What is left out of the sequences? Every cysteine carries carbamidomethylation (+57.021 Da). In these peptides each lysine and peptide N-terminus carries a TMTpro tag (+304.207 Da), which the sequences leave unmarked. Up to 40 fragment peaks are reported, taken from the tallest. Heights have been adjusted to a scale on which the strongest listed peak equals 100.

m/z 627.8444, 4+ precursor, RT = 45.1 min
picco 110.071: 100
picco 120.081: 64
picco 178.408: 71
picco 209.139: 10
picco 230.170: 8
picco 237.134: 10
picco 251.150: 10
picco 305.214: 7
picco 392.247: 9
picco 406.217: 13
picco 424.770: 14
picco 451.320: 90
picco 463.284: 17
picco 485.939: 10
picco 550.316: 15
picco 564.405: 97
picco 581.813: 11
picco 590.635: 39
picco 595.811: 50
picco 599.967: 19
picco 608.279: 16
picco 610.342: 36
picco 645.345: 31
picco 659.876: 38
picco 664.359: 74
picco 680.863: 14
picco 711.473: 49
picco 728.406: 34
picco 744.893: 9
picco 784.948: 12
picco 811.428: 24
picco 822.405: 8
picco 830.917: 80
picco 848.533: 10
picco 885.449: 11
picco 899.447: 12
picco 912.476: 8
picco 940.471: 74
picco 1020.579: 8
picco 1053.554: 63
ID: SASNFELHVAQGDHFIK
Reliability: firm
PTMs: only the fixed ones
Theoretical neutral mass: 2507.3418 Da
Precursor error: +2.7 ppm
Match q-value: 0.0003
From protein: Thioredoxin domain-containing protein 5 (TXNDC5, Q8NBS9)
Location: 195-211
Species: Homo sapiens
Order taken from the database: G12-D13
Peak assignments: 110.071 immonium H | 120.081 immonium F | 209.139 internal-HV-CO | 237.134 internal-HV | 251.150 internal-LH | 305.214 whole tag | 392.247 b1 | 424.770 y4++ | 451.320 y1 | 463.284 b2 | 485.939 y10+++ | 550.316 b3 | 564.405 y2 | 595.811 b8++ | 599.967 b14+++ | 610.342 y8++ | 645.345 b9++ | 659.876 y9++ | 664.359 b4 | 680.863 b10++ | 711.473 y3 | 728.406 y10++ | 744.893 b11++ | 784.948 y11++ | 811.428 b5 | 822.405 b13-NH3++ | 830.917 b13++ | 848.533 y4 | 899.447 b14++ | 912.476 a6 | 940.471 b6 | 1020.579 y6 | 1053.554 b7

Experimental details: Species of origin: Homo sapiens. Recorded for this sample: strain: HCT116; material: cell lysate; extract: soluble fraction after 48-58 °C heat gradient; multiplexed treatments: water control, O-acetyl-ADP-ribose, ADP-ribose, nicotinamide, NAD, AMP (1 mM each). The protease here was trypsin. The instrument was Orbitrap Fusion Lumos, and the fragmentation method was HCD.